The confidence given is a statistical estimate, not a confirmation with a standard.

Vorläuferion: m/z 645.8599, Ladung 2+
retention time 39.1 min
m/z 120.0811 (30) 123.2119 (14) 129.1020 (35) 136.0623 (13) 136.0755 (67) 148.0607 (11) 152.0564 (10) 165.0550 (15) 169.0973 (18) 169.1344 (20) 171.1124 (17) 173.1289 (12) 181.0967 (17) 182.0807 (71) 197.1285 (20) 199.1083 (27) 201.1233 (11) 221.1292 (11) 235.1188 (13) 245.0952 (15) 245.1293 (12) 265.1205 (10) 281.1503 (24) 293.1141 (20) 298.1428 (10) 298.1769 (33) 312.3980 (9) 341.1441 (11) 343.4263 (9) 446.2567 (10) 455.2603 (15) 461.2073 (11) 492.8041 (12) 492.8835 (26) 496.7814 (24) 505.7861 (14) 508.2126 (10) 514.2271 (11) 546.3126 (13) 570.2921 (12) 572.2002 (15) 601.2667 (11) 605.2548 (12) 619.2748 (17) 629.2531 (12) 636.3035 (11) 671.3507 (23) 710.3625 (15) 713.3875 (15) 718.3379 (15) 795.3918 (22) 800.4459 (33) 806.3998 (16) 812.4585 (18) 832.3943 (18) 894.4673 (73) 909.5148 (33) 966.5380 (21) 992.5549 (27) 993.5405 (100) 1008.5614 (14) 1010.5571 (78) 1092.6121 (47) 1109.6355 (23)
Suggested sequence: TPVVVREGATVY [confident, 99%]
PTMs: none; Elemental formula: C58H95N15O18; Monoisotopic mass: 1289.6980 Da; Precursor error: +5.6 ppm; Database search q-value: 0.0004; From protein: Pyrroline-5-carboxylate reductase 1, mitochondrial (PYCR1, P32322); Residues: 124-135; Species: Homo sapiens; Neutral mass: 1289.705 Da
Peak identities: 136.0755: imm. Y; 169.1344: internal-PV-CO; 171.1124: a2; 173.1289: internal-TV-CO; 181.0967: b2-H2O; 182.0807: y1; 197.1285: internal-PV; 199.1083: b2; 201.1233: internal-TV; 281.1503: y2; 298.1769: b3; 446.2567: b9-H2O++; 455.2603: b9++; 496.7814: b10-H2O++; 505.7861: b10++; 546.3126: b11-H2O++; 795.3918: y7; 894.4673: y8; 909.5148: b9; 992.5549: b10-H2O; 993.5405: y9; 1010.5571: b10; 1092.6121: y10; 1109.6355: b11

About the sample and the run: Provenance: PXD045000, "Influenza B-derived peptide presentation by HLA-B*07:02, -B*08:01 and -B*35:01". The sample was sourced from Homo sapiens. These peptides were analyzed without prior protease digestion. The peptides were measured on Q Exactive.